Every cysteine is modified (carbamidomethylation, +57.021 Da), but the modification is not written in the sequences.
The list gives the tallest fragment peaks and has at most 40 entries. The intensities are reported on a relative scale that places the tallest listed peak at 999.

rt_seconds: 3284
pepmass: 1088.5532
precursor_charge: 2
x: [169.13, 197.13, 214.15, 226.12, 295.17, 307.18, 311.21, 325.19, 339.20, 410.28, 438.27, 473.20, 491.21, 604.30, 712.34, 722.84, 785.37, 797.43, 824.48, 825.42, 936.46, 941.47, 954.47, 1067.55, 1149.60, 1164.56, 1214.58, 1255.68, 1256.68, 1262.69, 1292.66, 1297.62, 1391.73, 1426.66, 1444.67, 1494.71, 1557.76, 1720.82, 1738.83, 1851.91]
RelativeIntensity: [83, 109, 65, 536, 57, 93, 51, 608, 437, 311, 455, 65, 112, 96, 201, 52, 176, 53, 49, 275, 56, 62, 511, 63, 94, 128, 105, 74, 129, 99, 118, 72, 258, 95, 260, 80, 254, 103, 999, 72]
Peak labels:
169.13 → a2
197.13 → b2
226.12 → int PQ
295.17 → y2
307.18 → b3-H2O
325.19 → b3
339.20 → int PQI
410.28 → a4
438.27 → b4
491.21 → int EPYT
604.30 → int PYTEL
785.37 → y6
941.47 → b17^2
1149.60 → b11
1164.56 → y9
1262.69 → b12
1391.73 → b13
1494.71 → y13
1720.82 → y15-H2O
1738.83 → y15
1851.91 → y16
Potential peptides: {"VPQIPFGSSVHIEPYTELY": 0.99}
Molecular formula: C103H150N22O30
Monoisotopic mass: 2175.0888 Da
Intensity explained: 66%
From protein: Nidogen-1 (NID1, P14543)
Position in protein: 556-574
Species: Homo sapiens
Precursor neutral mass: 2175.092 Da

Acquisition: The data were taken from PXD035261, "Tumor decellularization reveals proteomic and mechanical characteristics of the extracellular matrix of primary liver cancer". Source species: Homo sapiens. Protease used: trypsin. For these measurements the instrument was Orbitrap Fusion Lumos and fragmentation was done by HCD.